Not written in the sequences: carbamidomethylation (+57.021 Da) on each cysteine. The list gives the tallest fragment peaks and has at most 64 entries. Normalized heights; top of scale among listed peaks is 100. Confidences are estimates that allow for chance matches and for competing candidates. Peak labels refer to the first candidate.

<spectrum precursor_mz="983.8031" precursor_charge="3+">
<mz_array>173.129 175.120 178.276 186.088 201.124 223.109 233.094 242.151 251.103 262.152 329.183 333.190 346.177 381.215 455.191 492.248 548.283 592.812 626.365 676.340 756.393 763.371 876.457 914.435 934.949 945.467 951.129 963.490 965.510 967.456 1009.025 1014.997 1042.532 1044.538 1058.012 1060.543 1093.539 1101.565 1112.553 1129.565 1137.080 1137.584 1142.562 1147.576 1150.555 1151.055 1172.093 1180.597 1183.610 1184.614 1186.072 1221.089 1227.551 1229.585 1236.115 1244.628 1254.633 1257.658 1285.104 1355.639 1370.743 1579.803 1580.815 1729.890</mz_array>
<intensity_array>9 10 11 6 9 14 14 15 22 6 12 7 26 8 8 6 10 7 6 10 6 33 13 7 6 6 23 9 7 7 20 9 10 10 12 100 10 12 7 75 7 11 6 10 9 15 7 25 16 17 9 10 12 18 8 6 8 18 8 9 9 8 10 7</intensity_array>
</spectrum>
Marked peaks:
- y1, 175.120
- y2, 262.152
- y3, 333.190
- y5, 548.283
- y6, 676.340
- y7, 763.371
- y8, 876.457
- y9, 963.490
- y10, 1060.543
- y11, 1227.551
- y12, 1355.639
- y17++, 914.435
- y20++, 1058.012
- y21++, 1093.539
- y22++, 1150.555
- y23++, 1186.072
- y24++, 1229.585
- b2, 251.103
- b4, 492.248
- y10-H2O, 1042.532
- y11-H3PO4, 1129.565
- y12-H3PO4, 1257.658
- y13-H3PO4, 1370.743
- y17-H3PO4, 1729.890
- y19-H3PO4++, 965.510
- y20-H3PO4++, 1009.025
- y21-H3PO4++, 1044.538
- y22-H3PO4++, 1101.565
- y23-H3PO4++, 1137.080
- y24-H3PO4++, 1180.597
- y25-H3PO4++, 1244.628
- y25-NH3++, 1285.104
- b2-H2O, 233.094
- b3-H2O, 346.177
- a2, 223.109
- int(SL-CO), 173.129
- int(AN), 186.088
- int(SL), 201.124
- int(LQ), 242.151
- int(SLQ), 329.183
- y23-H3PO4++ isotope, 1137.584
- y22++ isotope, 1151.055
Candidate peptides:
- YSLQSANASSLSSGQLKS[+79.9663]PSLSQSQASR 0.98
Formula: C118H198N37O49P
Calculated mass: 2948.3877 Da
Matched intensity: 76%
Cleavages seen: 18 of 27
Measured neutral mass: 2948.387 Da
Order not fixed by the main ion series: Y1-S2, L3-Q4, S9-L11, S12-L16, S24-Q25

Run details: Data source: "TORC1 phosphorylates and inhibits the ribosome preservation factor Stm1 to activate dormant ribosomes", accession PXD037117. Species listed for the study: Saccharomyces cerevisiae and Homo sapiens. The sample: extract: phosphopeptides (Fe(III)-IMAC enrichment). Measured on Orbitrap Fusion Lumos.